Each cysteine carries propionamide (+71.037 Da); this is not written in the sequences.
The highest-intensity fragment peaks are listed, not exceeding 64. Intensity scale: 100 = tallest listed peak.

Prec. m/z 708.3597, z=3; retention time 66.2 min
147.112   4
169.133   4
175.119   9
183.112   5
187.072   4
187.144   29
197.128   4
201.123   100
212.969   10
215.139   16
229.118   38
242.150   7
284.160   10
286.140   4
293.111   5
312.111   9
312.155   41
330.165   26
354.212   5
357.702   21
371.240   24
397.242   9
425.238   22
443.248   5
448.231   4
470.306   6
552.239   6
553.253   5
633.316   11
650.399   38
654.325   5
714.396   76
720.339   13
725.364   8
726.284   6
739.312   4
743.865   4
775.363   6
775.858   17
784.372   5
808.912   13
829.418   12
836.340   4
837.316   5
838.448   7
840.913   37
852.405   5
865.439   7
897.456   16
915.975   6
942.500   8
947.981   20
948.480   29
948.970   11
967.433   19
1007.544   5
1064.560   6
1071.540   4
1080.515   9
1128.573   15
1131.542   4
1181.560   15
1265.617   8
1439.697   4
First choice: DLTILQCHGELDPM[Oxidation]VPVR
Match probability: 99%
Monoisotopic mass: 2122.0551 Da
Bonds covered: 14 of 17
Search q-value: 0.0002
From protein: palmitoyl-protein hydrolase (LYPLA2, A0AAA9S0E0)
Measured neutral mass: 2122.057 Da
Order not fixed by the main ion series: D1-L2, P13-M14, P16-V17
Peak labels:
a(2): 201.12
y(6): 714.40
b(3)-H2O: 312.16
y(6)-CH4SO: 650.40
b(2): 229.12
y(14)(2+): 840.91
internal LT-CO: 187.14
y(16)(2+) M+1: 948.48
b(3): 330.17
y(3): 371.24
b(4)-H2O: 425.24
y(6)(2+): 357.70
y(16)(2+): 947.98
y(13)-NH3(2+): 775.86
y(15)(2+): 897.46
internal LT: 215.14
b(10): 1181.56
y(10): 1128.57
y(12)(2+): 720.34
y(14)-CH4SO(2+): 808.91
y(7): 829.42
y(11)(2+): 633.32
y(1): 175.12
internal CH: 312.11
y(11): 1265.62
y(8): 942.50
internal LQ: 242.15
y(13)-H2O(2+): 775.36
y(16)-CH4SO(2+): 915.98
y(4): 470.31
y(13)(2+): 784.37
internal LQCH: 553.25
y(9)-CH4SO: 1007.54
b(4): 443.25
y(3)-NH3: 354.21
internal GE: 187.07
y(12): 1439.70
internal VP-CO: 169.13
internal VP: 197.13
y(9): 1071.54

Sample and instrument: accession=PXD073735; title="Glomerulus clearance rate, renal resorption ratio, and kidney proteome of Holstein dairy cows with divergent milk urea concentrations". The sample was taken from Bos taurus. Conditions of this sample: strain: German Holstein; material: kidney cortex and medulla; medium: total mixed ration, 15% crude protein. For digestion, trypsin was used. Acquired on Q Exactive HF.